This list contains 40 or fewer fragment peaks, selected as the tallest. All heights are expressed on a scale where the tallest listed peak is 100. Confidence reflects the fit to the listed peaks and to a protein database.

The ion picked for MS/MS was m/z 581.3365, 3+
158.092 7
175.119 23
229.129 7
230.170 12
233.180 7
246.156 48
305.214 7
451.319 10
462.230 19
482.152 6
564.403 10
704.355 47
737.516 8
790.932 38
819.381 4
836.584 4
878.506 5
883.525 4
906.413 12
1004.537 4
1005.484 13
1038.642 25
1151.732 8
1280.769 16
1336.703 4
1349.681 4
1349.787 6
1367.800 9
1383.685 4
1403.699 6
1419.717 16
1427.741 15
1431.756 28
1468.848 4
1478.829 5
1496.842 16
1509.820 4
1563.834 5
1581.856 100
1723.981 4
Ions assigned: 175.119 [y1+], 246.156 [y2+], 462.230 [y4+], 704.355 [y6+], 819.381 [y7+], 906.413 [y8+], 1005.484 [y9+], 737.516 [b1+], 836.584 [b2+], 1038.642 [b4+], 1151.732 [b5+], 1280.769 [b6+], 1367.800 [b7+], 1496.842 [b8+], 158.092 [y1-NH3+], 229.129 [y2-NH3+], 1349.787 [b7-H2O+], 1478.829 [b8-H2O+], 1468.848 [a8+], 305.214 [intact tag]
Proposed peptide: [TMTpro]-K[TMTpro]VSDLESEAR (prob. 99%)
Mods: a TMTpro tag on the N-terminus and a TMTpro tag on K1 | Molecular formula: C62[13C]14H130N16[15N]4O25 | Share of listed intensity explained: 50% | Bond coverage: 9 of 9 | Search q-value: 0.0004 | Organism: Mus musculus | Residues whose order the peaks leave open: none

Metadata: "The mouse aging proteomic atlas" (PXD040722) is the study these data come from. Material from Mus musculus was analysed. Sample conditions: strain: C57BL/6J; genotype: wild type; mixed in run: ages 6, 15, 24 and 30 months. The proteins underwent trypsin digestion. The peptides were measured on Orbitrap Fusion Lumos.